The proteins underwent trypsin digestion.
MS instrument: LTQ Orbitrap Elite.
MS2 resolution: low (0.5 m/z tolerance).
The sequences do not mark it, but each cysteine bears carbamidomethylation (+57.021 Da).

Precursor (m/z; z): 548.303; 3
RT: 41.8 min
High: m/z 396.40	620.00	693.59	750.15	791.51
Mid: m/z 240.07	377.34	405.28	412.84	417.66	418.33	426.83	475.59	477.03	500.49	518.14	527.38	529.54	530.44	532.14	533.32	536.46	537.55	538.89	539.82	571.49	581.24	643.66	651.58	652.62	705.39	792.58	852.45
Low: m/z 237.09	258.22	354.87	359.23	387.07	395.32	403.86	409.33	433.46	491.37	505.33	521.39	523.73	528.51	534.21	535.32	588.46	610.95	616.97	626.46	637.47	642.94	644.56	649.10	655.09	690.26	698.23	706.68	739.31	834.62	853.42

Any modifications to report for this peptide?
None to report.

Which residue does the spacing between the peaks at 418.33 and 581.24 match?
The gap amounts to 162.91; the matching residue is tyrosine (Y) at residue mass 163.06.

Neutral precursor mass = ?
By the relation M = (m/z − 1.00728) × 3, M is 1641.887 Da.

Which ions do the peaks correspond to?
418.33 is y4, 581.24 is y5, 791.51 is y7, 396.40 is y7 2+, 571.49 is y10 2+, 620.00 is y11 2+, 693.59 is y12 2+, 750.15 is y13 2+, 500.49 is y13 3+, 529.54 is y14 3+, 258.22 is b3, 405.28 is b4, 852.45 is b8, 426.83 is b8 2+, 532.14 is b10 2+, 240.07 is b3-H2O, 417.66 is b8-H2O 2+, 792.58 is y7 M+1, 853.42 is b8 M+1

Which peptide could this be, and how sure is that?
GSLFPHNVPLYAVTK
Certainty: almost certain

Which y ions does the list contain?
y4, y5, y7, y10, y11, y12, y13 and y14.

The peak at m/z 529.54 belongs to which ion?
The signal at m/z 529.54 is annotated y14 3+: the last 14 residues (SLFPHNVPLYAVTK), charge 3+.

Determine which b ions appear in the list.
b3, b4, b8 and b10.

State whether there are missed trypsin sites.
No missed sites.